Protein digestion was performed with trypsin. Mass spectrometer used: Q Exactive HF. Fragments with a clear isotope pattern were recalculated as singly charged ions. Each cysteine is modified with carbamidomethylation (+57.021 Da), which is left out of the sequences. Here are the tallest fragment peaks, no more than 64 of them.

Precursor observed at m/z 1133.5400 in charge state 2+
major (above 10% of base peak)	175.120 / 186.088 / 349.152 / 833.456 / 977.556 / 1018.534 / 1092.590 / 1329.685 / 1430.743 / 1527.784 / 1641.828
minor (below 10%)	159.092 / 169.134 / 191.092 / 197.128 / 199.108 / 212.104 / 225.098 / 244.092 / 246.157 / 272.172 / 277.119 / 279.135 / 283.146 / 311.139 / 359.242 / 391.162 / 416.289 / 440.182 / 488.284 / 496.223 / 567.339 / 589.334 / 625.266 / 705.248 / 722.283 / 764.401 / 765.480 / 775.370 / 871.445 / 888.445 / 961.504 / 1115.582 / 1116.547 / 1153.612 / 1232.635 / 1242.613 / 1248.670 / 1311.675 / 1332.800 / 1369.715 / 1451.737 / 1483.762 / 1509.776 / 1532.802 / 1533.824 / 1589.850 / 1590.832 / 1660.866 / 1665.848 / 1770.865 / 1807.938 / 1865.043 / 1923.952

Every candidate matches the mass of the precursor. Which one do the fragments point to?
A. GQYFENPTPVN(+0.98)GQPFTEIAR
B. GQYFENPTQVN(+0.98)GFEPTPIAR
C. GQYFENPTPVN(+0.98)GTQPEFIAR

A: GQYFENPTPVN(+0.98)GQPFTEIAR. b and y ion matches: 19 for A, 13 for B and 16 for C.

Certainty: 99%
Explained peaks: 175.120 (y1), 246.157 (y2), 359.242 (y3), 488.284 (y4), 589.334 (y5), 833.456 (y7), 961.504 (y8), 1018.534 (y9), 1232.635 (y11), 1329.685 (y12), 1430.743 (y13), 1527.784 (y14), 764.401 (y14(2+)), 1641.828 (y15), 1770.865 (y16), 186.088 (b2), 349.152 (b3), 496.223 (b4), 625.266 (b5), 1116.547 (y10-NH3), 1311.675 (y12-H2O), 1509.776 (y14-H2O), 722.283 (b6-NH3), 169.134 (int. PV-CO), 197.128 (int. PV), 199.108 (int. PT), 212.104 (int. NP), 244.092 (int. EN), 277.119 (int. FE), 283.146 (int. YF-CO), 311.139 (int. YF), 391.162 (int. FEN), 440.182 (int. YFE)